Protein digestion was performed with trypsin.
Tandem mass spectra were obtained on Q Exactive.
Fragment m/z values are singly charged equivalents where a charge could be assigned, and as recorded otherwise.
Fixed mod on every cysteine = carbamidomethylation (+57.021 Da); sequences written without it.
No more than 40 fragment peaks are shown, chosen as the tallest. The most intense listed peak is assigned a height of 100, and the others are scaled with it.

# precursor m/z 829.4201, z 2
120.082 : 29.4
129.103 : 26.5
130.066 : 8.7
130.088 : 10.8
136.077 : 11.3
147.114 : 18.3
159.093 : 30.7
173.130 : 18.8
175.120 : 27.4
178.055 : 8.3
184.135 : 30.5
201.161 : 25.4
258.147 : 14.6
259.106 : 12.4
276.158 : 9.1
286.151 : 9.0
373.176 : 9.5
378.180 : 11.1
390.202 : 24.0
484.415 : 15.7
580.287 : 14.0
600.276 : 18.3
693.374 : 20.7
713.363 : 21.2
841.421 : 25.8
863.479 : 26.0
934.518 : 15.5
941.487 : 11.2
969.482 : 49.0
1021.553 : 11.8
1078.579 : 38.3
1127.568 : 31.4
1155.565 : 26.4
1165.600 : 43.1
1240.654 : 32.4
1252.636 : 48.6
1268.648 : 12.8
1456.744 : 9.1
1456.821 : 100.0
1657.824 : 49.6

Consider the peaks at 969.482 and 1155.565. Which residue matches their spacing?
The peaks are 186.083 apart, matching tryptophan (W) with residue mass 186.079.

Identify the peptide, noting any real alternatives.
REANELQQWINEK - high, 99%

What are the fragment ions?
129.103 (y_1-H2O), 130.088 (y_1-NH3), 147.114 (y_1), 159.093 (imm. W), 258.147 (y_2-H2O), 276.158 (y_2), 286.151 (b_2), 373.176 (y_3-NH3), 390.202 (y_3), 600.276 (b_5), 713.363 (b_6), 841.421 (b_7), 941.487 (a_8), 969.482 (b_8), 1127.568 (a_9), 1155.565 (b_9), 1240.654 (a_10), 1268.648 (b_10)

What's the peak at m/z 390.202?
m/z 390.202 = y_3; the last 3 residues (NEK), charge 1+.

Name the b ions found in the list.
b2, b5, b6, b7, b8, b9 and b10.

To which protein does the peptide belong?
Spectrin alpha chain, non-erythrocytic 1 (SPTAN1, Q13813), residues 1098 to 1110.

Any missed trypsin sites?
Yes, 1; the enzyme did not cut after R1.